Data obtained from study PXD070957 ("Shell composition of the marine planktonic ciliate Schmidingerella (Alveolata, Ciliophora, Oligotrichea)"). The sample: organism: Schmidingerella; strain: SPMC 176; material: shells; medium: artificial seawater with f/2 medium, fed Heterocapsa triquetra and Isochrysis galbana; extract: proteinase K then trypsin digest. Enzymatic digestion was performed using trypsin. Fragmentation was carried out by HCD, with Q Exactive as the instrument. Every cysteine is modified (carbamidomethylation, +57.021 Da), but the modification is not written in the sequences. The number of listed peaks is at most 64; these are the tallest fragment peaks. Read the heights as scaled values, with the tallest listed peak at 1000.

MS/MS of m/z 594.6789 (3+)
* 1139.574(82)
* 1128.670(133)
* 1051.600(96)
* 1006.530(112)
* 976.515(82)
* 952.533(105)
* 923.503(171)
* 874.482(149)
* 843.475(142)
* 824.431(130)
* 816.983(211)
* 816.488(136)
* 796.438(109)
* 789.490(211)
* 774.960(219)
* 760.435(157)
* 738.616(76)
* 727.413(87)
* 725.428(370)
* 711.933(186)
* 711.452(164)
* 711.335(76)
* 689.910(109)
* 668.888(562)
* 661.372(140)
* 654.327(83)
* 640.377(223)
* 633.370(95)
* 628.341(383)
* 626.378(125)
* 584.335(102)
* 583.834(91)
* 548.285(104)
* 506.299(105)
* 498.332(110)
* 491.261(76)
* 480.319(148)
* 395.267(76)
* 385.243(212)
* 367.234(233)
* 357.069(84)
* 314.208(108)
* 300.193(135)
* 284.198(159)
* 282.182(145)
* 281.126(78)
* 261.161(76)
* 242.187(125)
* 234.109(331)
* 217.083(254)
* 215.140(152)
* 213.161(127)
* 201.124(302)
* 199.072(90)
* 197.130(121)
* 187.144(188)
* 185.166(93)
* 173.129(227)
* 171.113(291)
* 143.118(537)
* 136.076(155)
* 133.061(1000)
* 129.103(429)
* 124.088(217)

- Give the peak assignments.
  133.061 y1, 143.118 a2, 234.109 y2, 171.113 b2, 217.083 y2-NH3, 367.234 b4-H2O, 774.960 b14^2, 385.243 b4, 789.490 b7, 816.983 b15-NH3^2, 284.198 b3, 136.076 Imm-Y, 480.319 b5-H2O, 816.488 b15-H2O^2, 1128.670 b10, 498.332 b5, 506.299 int. TLKY, 633.370 b11^2, 1139.574 y10-NH3, 976.515 y9-NH3

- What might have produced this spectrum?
  GILTLKYPIEHGIITN
Probability: 0.98
Not ruled out: -

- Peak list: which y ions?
  y1 and y2.